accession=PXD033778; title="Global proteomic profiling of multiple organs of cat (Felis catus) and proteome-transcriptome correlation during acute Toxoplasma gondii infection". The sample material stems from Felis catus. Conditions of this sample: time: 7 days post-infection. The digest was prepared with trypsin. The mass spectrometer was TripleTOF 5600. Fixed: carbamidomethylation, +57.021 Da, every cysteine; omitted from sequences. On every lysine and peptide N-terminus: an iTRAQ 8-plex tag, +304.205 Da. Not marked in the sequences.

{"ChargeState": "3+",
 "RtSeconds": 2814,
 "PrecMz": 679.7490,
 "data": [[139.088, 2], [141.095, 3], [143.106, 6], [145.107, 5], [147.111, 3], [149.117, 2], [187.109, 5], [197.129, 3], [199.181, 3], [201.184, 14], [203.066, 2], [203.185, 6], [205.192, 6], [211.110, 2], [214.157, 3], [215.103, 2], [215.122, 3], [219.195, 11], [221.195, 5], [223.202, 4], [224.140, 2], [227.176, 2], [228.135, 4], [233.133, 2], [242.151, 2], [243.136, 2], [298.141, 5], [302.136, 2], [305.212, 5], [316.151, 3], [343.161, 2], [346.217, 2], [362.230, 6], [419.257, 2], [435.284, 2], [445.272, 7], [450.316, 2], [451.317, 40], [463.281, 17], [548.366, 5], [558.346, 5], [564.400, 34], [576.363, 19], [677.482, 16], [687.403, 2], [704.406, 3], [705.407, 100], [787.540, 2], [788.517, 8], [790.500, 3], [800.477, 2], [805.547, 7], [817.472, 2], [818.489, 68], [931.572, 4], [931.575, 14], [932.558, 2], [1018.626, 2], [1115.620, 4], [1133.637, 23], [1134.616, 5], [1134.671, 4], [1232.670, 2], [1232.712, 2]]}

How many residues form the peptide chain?
13 residues in total.

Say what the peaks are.
705.41: b4, 818.49: b5, 451.32: y1, 564.40: y2, 1133.64: b8, 576.36: b3, 463.28: b2, 677.48: y3, 931.58: b6, 788.52: y4-NH3, 445.27: b2-H2O, 805.55: y4, 362.23: b1, 187.11: internal-DV-CO, 298.14: internal-LSD-H2O, 548.37: a3, 305.21: cleaved tag, 228.14: internal-VQ, 1115.62: b8-H2O, 790.50: a5, 199.18: internal-IL-CO, 316.15: internal-LSD, 214.16: internal-QL-CO, 203.07: internal-SD, 302.14: internal-SDV, 435.28: a2, 800.48: b5-H2O, 687.40: b4-H2O, 215.10: internal-DV, 227.18: internal-IL, 1232.71: b9, 343.16: internal-DVQ, 242.15: internal-QL

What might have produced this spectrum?
1. GTIEILSDVQLIK 0.99

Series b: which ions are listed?
b1, b2, b3, b4, b5, b6, b8 and b9.